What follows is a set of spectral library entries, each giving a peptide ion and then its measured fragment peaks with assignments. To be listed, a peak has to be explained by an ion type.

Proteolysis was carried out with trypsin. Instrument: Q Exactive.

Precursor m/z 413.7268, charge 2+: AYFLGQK
101.0693 2 immonium Q
120.0812 45 immonium F
129.1024 14 y1-H2O
130.0865 6 y1-NH3
136.0758 100 immonium Y
147.1127 11 y1
171.1134 1 int. LG
186.0876 3 int. GQ
207.1128 29 a2
233.1649 15 int. FL-CO
235.1081 5 b2
257.1600 3 y2-H2O
258.1443 8 y2-NH3
261.1597 8 int. FL
283.1448 5 int. YF-CO
311.1389 1 int. YF
315.1656 4 y3-NH3
318.1805 1 int. FLG
332.1924 14 y3
445.2778 7 y4
592.3441 12 y5
Conf.: 98%

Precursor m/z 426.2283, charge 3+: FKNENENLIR
120.0814 100 immonium F
158.0929 10 y1-NH3
175.1197 61 y1
216.0989 6 int. NE-CO
226.0827 7 int. NE-H2O
244.0934 10 int. NE
271.1770 9 y2-NH3
288.2039 33 y2
401.2887 19 y3
498.3040 8 y4-NH3
515.3314 18 y4
519.2542 4 b4
627.3492 5 y5-NH3
644.3728 5 y5
Conf.: 99%

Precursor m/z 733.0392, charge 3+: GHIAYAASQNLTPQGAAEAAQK
101.0706 14 immonium Q
110.0715 8 immonium H
129.1024 11 y1-H2O
136.0757 9 immonium Y
147.1133 8 y1
167.0929 10 a2
195.0881 54 b2
198.1235 4 int. PQ-CO
216.0981 7 int. SQ
226.1188 21 int. PQ
257.1613 3 y2-H2O
258.1446 9 y2-NH3
283.1393 11 int. PQG
308.1721 25 b3
329.1815 3 y3-NH3
330.1401 4 int. SQN
346.2085 5 y3
354.1766 4 int. PQGA
379.2083 21 b4
417.2446 10 y4
542.2714 15 b5
546.2835 4 y5
554.2574 6 int. PQGAAE
613.3104 26 b6
617.3234 6 y6
684.3458 23 b7
745.3872 25 y8
746.3812 4 b15-H2O 2+
753.3615 5 b8-H2O
873.4379 6 y9
899.4330 8 b9
970.4972 100 y10
1013.4800 6 b10
1071.5356 5 y11
Conf.: 99%